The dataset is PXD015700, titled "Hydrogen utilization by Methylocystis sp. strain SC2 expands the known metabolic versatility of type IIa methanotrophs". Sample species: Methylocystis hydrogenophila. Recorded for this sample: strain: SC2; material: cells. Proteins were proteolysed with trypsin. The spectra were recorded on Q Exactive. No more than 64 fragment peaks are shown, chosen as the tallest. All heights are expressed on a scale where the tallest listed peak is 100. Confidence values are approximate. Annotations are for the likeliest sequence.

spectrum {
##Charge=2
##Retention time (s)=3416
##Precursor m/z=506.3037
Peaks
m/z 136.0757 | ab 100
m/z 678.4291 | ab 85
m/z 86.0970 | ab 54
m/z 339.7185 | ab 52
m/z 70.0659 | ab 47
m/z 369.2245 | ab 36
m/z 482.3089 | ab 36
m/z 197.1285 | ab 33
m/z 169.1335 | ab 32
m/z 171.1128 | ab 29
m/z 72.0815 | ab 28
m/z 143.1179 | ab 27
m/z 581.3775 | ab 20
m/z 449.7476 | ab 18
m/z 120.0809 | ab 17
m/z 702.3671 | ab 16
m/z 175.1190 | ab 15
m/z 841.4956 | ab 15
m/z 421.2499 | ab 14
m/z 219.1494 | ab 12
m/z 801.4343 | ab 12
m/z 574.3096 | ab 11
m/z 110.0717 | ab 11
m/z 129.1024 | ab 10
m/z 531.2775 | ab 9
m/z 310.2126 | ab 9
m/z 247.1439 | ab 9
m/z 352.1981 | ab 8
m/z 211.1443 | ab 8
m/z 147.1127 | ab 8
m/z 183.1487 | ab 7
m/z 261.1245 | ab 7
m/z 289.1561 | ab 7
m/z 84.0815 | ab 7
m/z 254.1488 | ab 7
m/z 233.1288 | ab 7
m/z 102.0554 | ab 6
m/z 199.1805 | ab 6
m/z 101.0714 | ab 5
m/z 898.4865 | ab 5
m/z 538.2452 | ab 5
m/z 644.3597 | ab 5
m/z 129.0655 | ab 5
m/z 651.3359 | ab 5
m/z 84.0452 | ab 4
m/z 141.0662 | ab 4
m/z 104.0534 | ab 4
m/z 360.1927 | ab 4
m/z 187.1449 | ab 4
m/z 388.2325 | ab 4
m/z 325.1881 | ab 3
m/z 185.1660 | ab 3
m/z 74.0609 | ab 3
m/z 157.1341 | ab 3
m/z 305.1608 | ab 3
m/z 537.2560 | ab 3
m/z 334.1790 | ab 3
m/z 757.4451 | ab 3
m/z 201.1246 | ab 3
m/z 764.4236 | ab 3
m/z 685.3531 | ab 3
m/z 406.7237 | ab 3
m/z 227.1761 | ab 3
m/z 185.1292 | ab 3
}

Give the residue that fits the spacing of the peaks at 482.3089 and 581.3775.
Gap 99.0686: valine (V), residue mass 99.0684.

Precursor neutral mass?
1010.593 Da, obtained as 2 × (m/z − 1.00728).

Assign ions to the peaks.
Y immonium 136.08, y6 678.43, L/I immonium 86.10, y6++ 339.72, P immonium 70.07, y3 369.22, y4 482.31, int. PV 197.13, int. PV-CO 169.13, b2 171.11, V immonium 72.08, a2 143.12, y5 581.38, y1 175.12, y7 841.50, y7++ 421.25, int. PVL 310.21, y3-NH3 352.20, int. LP 211.14, int. LP-CO 183.15, int. YP 261.12, int. YP-CO 233.13, int. VYP 360.19, b3 334.18

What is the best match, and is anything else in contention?
AVYPVLPPR (prob. 99%)